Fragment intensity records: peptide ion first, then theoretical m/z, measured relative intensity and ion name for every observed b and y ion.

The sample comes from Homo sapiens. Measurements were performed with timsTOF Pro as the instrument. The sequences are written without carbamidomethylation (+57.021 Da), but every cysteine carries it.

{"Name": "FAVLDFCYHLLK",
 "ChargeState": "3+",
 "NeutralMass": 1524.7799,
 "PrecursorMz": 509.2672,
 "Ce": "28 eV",
 "peaks": [[219.1128,83,"b2"],[260.1969,33,"y2"],[318.1812,53,"b3"],[373.2809,61,"y3"],[417.2206,39,"y6++"],[431.2653,27,"b4"],[490.7548,57,"y7++"],[510.3398,67,"y4"],[546.2922,41,"b5"],[548.2682,49,"y8++"],[604.8102,61,"y9++"],[654.3445,55,"y10++"],[673.4032,64,"y5"],[689.8630,21,"y11++"],[833.4338,100,"y6"],[980.5023,54,"y7"],[1095.5292,79,"y8"],[1208.6133,42,"y9"]]}

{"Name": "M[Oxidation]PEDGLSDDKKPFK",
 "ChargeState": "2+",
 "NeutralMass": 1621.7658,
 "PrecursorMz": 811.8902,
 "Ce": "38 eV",
 "peaks": [[294.1812,35,"y2"],[391.2340,100,"y3"],[489.1650,98,"b4"],[519.3289,44,"y4"],[546.1865,25,"b5"],[647.4239,38,"y5"],[659.2705,53,"b6"],[762.4509,37,"y6"],[861.3295,8,"b8"],[877.4778,8,"y7"],[964.5098,35,"y8"],[976.3564,22,"b9"],[1077.5939,56,"y9"],[1104.4514,28,"b10"],[1134.6154,35,"y10"],[1232.5464,20,"b11"],[1249.6423,8,"y11"],[1378.6849,16,"y12"]]}

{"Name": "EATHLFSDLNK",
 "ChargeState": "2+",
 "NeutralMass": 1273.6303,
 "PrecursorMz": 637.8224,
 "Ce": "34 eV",
 "peaks": [[261.1557,43,"y2"],[374.2398,30,"y3"],[439.1936,15,"b4"],[489.2667,68,"y4"],[552.2776,57,"b5"],[576.2988,43,"y5"],[699.3461,43,"b6"],[723.3672,100,"y6"],[786.3781,19,"b7"],[836.4512,60,"y7"],[901.4050,20,"b8"],[973.5101,22,"y8"],[1014.4891,36,"b9"],[1128.5320,38,"b10"]]}

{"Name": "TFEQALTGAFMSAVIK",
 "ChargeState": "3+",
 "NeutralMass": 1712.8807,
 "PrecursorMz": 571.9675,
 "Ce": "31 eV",
 "peaks": [[249.1234,83,"b2"],[359.2653,83,"y3"],[398.2253,100,"y7++"],[430.3024,41,"y4"],[506.2245,10,"b4"],[512.7784,54,"y10++"],[517.3344,99,"y5"],[577.2617,57,"b5"],[648.3749,71,"y6"],[690.3457,78,"b6"],[733.3896,66,"y14++"],[791.3934,11,"b7"],[795.4433,39,"y7"],[848.4149,22,"b8"],[866.4804,57,"y8"],[919.4520,22,"b9"],[923.5019,15,"y9"],[1024.5496,68,"y10"]]}

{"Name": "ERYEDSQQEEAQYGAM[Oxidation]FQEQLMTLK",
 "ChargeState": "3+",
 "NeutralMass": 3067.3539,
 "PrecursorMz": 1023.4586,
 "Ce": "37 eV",
 "peaks": [[260.1969,40,"y2"],[361.2445,85,"y3"],[449.2143,36,"b3"],[492.2850,69,"y4"],[578.2569,7,"b4"],[583.2415,35,"b9++"],[605.3691,16,"y5"],[642.8199,7,"y10++"],[647.7628,39,"b10++"],[678.3385,51,"y11++"],[683.2813,42,"b11++"],[706.8492,33,"y12++"],[733.4277,44,"y6"],[747.3106,100,"b12++"],[780.3159,43,"b6"],[788.3809,9,"y13++"],[828.8423,41,"b13++"],[852.4102,56,"y14++"],[857.3530,68,"b14++"],[862.4703,50,"y7"],[892.8715,39,"b15++"],[908.3745,16,"b7"],[952.4501,24,"y16++"],[990.5289,24,"y8"],[1016.9714,34,"y17++"],[1036.4330,43,"b8"],[1039.9235,33,"b17++"],[1103.9528,72,"b18++"],[1137.5973,45,"y9"],[1168.4740,32,"b19++"],[1284.6327,7,"y10"],[1289.0454,51,"b21++"],[1294.5182,31,"b10"],[1354.5656,18,"b22++"],[1461.6315,8,"b24++"],[1493.6139,17,"b12"],[1575.7545,22,"y13"],[1656.6772,7,"b13"]]}

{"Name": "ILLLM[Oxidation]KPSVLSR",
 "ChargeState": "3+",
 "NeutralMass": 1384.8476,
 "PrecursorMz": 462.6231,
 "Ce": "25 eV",
 "peaks": [[227.1754,15,"b2"],[329.6978,40,"y6++"],[375.2350,49,"y3"],[453.3435,38,"b4"],[467.2629,40,"y8++"],[474.3035,15,"y4"],[523.8050,68,"y9++"],[561.3355,60,"y5"],[580.3470,40,"y10++"],[636.8890,50,"y11++"],[658.3882,100,"y6"],[786.4832,41,"y7"],[933.5186,10,"y8"],[1046.6027,23,"y9"]]}

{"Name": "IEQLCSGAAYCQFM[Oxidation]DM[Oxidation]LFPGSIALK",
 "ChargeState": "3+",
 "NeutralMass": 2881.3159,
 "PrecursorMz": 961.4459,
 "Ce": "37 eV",
 "peaks": [[260.1969,17,"y2"],[331.2340,15,"y3"],[343.2158,26,"y7++"],[371.1925,19,"b3"],[416.7500,19,"y8++"],[444.3181,13,"y4"],[484.2766,36,"b4"],[531.3501,10,"y5"],[546.8098,14,"y10++"],[588.3715,12,"y6"],[644.3073,21,"b5"],[677.8409,20,"y12++"],[685.4243,100,"y7"],[731.3392,17,"b6"],[751.3751,15,"y13++"],[788.3607,7,"b7"],[815.4044,29,"y14++"],[832.4927,42,"y8"],[859.3978,36,"b8"],[895.4197,19,"y15++"],[930.4349,25,"b9"],[945.5768,12,"y9"],[976.9514,30,"y16++"],[1012.4700,16,"y17++"],[1047.9885,13,"y18++"],[1076.4993,20,"y19++"],[1092.6122,10,"y10"],[1093.4983,11,"b10"],[1120.0153,14,"y20++"],[1200.0305,11,"y21++"],[1207.6392,15,"y11"],[1253.5289,10,"b11"],[1256.5726,19,"y22++"],[1354.6746,10,"y12"],[1381.5875,12,"b12"],[1501.7429,3,"y13"],[1528.6559,9,"b13"],[1629.8015,3,"y14"]]}

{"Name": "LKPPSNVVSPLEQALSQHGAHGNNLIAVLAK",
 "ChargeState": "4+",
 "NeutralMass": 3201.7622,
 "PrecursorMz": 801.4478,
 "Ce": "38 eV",
 "peaks": [[331.2340,67,"y3"],[461.7715,63,"b9++"],[637.3668,30,"b6"],[815.4446,52,"y16++"],[835.5036,11,"b8"],[871.9866,100,"y17++"],[907.5052,47,"y18++"],[922.5356,47,"b9"],[1036.0558,32,"y20++"]]}

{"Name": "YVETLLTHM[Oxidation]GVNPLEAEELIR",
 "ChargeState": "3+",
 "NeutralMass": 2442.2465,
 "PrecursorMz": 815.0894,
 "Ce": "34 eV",
 "peaks": [[263.1390,56,"b2"],[288.2030,53,"y2"],[392.1816,49,"b3"],[401.2871,31,"y3"],[479.2556,45,"b8++"],[493.2293,19,"b4"],[530.3297,100,"y4"],[535.2980,92,"y9++"],[592.3195,48,"y10++"],[606.3134,52,"b5"],[630.8183,45,"b11++"],[659.3723,37,"y5"],[687.8397,49,"b12++"],[719.3974,32,"b6"],[730.4094,65,"y6"],[736.3661,22,"b13++"],[743.8821,25,"y13++"],[812.4116,32,"y14++"],[820.4451,30,"b7"],[857.4294,31,"b15++"],[859.4520,27,"y7"],[892.9480,36,"b16++"],[919.4775,36,"y16++"],[957.4693,47,"b17++"],[957.5040,27,"b8"],[972.5360,26,"y8"],[976.0195,32,"y17++"],[1026.5433,71,"y18++"],[1069.5887,39,"y9"],[1091.0647,48,"y19++"],[1104.5394,19,"b9"],[1161.5609,16,"b10"],[1183.6317,37,"y10"],[1260.6293,24,"b11"],[1374.6722,7,"b12"]]}

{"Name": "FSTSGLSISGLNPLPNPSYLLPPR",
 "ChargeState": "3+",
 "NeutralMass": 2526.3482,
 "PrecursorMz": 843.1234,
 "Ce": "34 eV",
 "peaks": [[369.2245,46,"y3"],[471.7740,47,"y8++"],[480.2089,50,"b5"],[482.3085,29,"y4"],[577.3218,100,"y10++"],[593.2930,68,"b6"],[595.3926,28,"y5"],[680.3250,8,"b7"],[682.3903,28,"y12++"],[739.4117,50,"y13++"],[758.4559,20,"y6"],[793.4091,34,"b8"],[845.4880,17,"y7"],[867.9805,15,"y16++"],[937.4625,51,"b10"],[942.5407,18,"y8"],[1056.5836,30,"y9"],[1147.1312,33,"y22++"],[1153.6365,65,"y10"],[1164.5895,17,"b12"],[1374.7263,19,"b14"]]}